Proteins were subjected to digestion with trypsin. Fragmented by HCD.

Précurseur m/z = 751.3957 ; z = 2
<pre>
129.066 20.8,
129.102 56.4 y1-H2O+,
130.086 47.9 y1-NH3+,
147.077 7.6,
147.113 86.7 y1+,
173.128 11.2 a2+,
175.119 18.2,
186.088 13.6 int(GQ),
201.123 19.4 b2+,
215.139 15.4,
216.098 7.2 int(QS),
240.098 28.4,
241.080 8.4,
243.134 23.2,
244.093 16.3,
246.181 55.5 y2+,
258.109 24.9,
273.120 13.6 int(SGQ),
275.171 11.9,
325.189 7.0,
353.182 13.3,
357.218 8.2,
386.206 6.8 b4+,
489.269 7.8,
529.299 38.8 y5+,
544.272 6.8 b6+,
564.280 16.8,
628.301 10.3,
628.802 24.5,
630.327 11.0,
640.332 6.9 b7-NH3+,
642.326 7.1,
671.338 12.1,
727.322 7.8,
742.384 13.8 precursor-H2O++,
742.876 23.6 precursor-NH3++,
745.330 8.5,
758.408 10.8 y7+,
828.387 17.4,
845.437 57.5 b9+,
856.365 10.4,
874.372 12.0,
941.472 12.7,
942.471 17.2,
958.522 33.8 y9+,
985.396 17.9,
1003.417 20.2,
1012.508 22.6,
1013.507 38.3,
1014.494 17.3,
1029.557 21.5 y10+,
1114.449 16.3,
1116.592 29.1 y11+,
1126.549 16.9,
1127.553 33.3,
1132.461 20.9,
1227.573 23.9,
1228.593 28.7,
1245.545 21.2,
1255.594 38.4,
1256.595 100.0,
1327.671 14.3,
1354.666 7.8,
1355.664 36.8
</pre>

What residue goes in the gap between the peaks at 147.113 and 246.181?
For a gap of 99.068, the match is valine (V), with residue mass 99.068.

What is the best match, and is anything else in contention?
LSGQSAISTQPDAVK (99%)

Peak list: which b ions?
b2, b4, b6 and b9.

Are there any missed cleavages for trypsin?
None were missed.